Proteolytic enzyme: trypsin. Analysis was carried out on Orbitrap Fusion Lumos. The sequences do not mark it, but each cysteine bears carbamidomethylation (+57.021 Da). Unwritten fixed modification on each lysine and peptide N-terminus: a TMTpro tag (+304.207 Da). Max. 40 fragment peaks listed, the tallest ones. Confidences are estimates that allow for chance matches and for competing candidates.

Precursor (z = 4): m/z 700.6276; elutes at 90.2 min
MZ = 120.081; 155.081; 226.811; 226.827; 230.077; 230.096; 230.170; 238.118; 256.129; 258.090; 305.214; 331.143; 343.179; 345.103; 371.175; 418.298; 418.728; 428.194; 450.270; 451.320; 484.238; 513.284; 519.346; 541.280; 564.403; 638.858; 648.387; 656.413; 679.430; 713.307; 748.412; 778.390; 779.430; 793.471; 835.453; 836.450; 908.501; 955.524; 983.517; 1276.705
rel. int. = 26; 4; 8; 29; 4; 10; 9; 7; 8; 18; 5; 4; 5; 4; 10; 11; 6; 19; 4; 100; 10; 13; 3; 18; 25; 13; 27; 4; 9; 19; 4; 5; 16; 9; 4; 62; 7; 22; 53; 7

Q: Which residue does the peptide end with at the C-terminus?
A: That is lysine (K).

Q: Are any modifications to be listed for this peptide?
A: No.

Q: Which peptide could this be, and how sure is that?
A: LTEMGFPCIGLPGTIDNDIK
Match probability: 99%

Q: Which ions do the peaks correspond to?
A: immonium F at 120.081 | int(PG) at 155.081 | int(DN) at 230.077 | int(PC-CO) at 230.096 | int(PGT-H2O) at 238.118 | int(PGT) at 256.129 | int(PC) at 258.090 | cleaved tag at 305.214 | int(CIG) at 331.143 | int(DND) at 345.103 | int(PCI) at 371.175 | b1+ at 418.298 | int(PCIG) at 428.194 | y1+ at 451.320 | int(PGTID) at 484.238 | b2+ at 519.346 | int(PCIGL) at 541.280 | y2+ at 564.403 | y9++ at 638.858 | b3+ at 648.387 | y3+ at 679.430 | b4+ at 779.430 | y4+ at 793.471 | b5+ at 836.450 | y5+ at 908.501 | a6+ at 955.524 | b6+ at 983.517 | y9+ at 1276.705

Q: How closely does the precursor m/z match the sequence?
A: Expected m/z 700.6284; deviation -1.1 ppm.

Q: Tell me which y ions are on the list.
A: y1, y2, y3, y4, y5 and y9.

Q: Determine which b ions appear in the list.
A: b1, b2, b3, b4, b5 and b6.